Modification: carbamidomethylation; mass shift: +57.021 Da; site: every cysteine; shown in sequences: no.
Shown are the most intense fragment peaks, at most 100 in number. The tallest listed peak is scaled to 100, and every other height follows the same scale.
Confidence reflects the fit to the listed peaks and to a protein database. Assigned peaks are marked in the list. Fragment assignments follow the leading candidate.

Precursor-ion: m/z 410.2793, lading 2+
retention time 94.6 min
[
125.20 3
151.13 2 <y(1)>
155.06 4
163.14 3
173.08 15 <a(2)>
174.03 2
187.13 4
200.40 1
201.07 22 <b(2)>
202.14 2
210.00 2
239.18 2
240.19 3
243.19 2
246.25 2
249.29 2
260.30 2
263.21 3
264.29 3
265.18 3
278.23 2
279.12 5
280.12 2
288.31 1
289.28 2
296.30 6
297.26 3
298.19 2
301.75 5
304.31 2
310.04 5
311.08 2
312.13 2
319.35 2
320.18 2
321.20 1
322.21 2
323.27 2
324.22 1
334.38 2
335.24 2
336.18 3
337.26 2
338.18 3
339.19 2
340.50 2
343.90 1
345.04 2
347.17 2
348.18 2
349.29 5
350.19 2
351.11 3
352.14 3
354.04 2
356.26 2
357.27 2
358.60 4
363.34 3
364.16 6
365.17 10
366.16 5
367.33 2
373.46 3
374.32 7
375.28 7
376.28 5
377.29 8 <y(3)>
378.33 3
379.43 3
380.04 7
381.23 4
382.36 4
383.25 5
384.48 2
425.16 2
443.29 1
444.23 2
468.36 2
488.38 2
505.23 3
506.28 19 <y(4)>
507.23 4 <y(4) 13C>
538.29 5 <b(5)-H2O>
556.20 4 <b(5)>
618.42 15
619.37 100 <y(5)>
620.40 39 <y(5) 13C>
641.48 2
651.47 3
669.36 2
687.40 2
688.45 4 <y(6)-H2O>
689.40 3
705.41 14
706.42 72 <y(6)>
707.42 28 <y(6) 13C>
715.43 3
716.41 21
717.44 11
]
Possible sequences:
1. LSLELLK[Label:2H(4)] (high)
2. LSLEIIK[Label:2H(4)] (very low)
These differ only by I and L, which have the same mass.
Formula: C38H66[2H]4N8O11; Error: +3.1 ppm; Intensity explained: 52%; Backbone bonds with an ion: 6 of 6; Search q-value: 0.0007; Observed mass: 818.544 Da; Stretches of unproven order: none

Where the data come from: Source organism: Homo sapiens. Recorded for this sample: strain: RPE-1; material: cell lysate; extract: GFP nanotrap immunoprecipitation; silac channels: GFP (light), GFP-SNX3 (medium), GFP-SNX12 (heavy). Protein digestion was performed with trypsin. MS/MS on LTQ Orbitrap Velos, fragmentation by CID. Fragment m/z values are accurate only to about 0.5.